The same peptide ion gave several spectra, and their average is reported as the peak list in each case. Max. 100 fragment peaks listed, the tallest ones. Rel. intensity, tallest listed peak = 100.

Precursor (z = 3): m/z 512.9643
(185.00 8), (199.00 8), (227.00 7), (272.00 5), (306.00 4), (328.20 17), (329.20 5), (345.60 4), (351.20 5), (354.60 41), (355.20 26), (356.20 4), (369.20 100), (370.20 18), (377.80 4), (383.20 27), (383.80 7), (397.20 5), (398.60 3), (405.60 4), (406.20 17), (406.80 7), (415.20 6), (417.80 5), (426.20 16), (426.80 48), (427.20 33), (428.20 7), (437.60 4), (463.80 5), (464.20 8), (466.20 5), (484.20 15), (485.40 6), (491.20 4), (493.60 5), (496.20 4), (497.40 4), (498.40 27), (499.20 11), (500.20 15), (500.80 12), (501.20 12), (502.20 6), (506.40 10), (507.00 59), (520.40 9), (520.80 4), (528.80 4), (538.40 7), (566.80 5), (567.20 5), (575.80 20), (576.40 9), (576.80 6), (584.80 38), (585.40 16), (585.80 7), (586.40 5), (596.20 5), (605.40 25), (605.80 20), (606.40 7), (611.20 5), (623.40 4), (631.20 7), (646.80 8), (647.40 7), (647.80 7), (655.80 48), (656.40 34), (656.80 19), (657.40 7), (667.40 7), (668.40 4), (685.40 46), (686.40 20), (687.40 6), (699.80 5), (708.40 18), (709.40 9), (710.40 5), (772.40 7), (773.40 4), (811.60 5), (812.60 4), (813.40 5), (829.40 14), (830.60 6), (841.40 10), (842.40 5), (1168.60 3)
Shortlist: {"LITPLFSGPLEPPR": "near certain"}
Mods: none; Chemical formula: C73H117N17O19; Calculated monoisotopic mass: 1535.8712 Da; Intensity explained: 58%; Organism: Danio rerio; Stretches of unproven order: P4-L5, P12-R14
Fragment matches: {"328.20": "b3", "351.20": "y3-H2O", "354.60": "y6^2", "369.20": "y3", "370.20": "y3 13C", "383.20": "y7^2", "406.20": "b8-H2O^2", "415.20": "b8^2", "426.80": "y8^2", "463.80": "b9^2", "498.40": "y4", "499.20": "y4 13C", "500.20": "y9^2", "507.00": "parent-H2O^3", "520.40": "b10^2 or b5-H2O", "538.40": "b5", "575.80": "b11-H2O^2", "584.80": "b11^2", "605.40": "y11^2", "655.80": "y12^2", "667.40": "b6-H2O", "668.40": "b6-H2O 13C", "685.40": "b6", "686.40": "b6 13C", "708.40": "y6", "709.40": "y6 13C", "772.40": "b7", "773.40": "b7 13C", "829.40": "b8", "830.60": "b8 13C", "1168.60": "b11"}

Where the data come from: The sample derives from Danio rerio. Fragmented using CID. Low-resolution MS/MS; allow 0.5 m/z on fragment masses.